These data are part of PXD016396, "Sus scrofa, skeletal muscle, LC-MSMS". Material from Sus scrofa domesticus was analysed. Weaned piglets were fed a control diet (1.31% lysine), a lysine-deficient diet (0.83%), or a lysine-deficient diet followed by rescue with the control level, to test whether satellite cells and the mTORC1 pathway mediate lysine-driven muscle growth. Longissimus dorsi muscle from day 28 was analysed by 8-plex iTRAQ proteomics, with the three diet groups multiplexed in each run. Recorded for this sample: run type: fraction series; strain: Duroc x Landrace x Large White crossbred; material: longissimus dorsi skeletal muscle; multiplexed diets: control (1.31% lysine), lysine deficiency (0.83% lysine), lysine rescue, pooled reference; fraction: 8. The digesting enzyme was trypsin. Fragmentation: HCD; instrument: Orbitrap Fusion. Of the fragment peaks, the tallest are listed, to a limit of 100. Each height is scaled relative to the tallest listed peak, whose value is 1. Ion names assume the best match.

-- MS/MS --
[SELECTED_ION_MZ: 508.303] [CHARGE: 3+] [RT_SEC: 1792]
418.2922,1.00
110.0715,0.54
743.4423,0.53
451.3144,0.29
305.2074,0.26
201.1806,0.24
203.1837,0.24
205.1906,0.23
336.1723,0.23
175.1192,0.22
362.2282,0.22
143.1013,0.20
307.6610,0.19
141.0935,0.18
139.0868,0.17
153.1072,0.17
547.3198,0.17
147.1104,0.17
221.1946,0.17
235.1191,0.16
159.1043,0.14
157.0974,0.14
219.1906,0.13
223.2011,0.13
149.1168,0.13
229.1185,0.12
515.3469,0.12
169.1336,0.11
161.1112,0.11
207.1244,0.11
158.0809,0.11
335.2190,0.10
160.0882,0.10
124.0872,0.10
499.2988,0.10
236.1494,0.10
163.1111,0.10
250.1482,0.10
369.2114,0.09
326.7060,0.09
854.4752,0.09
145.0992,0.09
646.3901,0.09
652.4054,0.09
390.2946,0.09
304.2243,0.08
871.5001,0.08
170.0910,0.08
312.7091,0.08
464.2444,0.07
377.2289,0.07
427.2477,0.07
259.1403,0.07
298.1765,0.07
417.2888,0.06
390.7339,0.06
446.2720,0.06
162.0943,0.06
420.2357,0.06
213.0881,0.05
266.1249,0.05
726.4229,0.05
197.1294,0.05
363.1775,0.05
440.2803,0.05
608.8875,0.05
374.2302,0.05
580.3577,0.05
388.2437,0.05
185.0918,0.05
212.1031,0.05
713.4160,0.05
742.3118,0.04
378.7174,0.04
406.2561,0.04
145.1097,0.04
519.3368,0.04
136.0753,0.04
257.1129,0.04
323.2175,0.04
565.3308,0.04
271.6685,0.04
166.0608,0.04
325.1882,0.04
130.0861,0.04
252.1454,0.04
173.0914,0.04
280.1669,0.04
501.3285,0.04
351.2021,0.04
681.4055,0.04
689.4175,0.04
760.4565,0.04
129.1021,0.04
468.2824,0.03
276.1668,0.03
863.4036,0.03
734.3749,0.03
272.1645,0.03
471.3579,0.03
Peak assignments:
| m/z | ion |
|---|---|
| 175.12 | y1 +R |
| 276.17 | y2 +T |
| 446.27 | y4 +AV |
| 547.32 | y5 +T |
| 646.39 | y6 +V |
| 743.44 | y7 +P |
| 871.50 | y8 +Q |
| 369.21 | y10+++ +PH |
| 418.29 | b1 +(+304.21)-L |
| 515.35 | b2 +P |
| 652.41 | b3 +H |
| 326.71 | b3++ |
| 390.73 | b4++ +Q |
| 259.14 | y2-NH3 |
| 726.42 | y7-NH3 |
| 854.48 | y8-NH3 |
| 427.25 | y8-H2O++ |
| 390.29 | a1 |
| 280.17 | internal PVT-H2O |
| 298.18 | internal PVT |
| 325.19 | internal QPV |
| 363.18 | internal PHQ |
| 468.28 | internal PVTAV |
| 110.07 | imm(H) |
Plausible peptides:
1. (+304.21)-LPHQPVTAVTR	confident
Chemical formula: C61[13C]7H115N20[15N]O18 | Bonds covered: 9 of 10 | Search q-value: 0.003 | Neutral mass: 1521.887 Da | Order taken from the database: A8-V9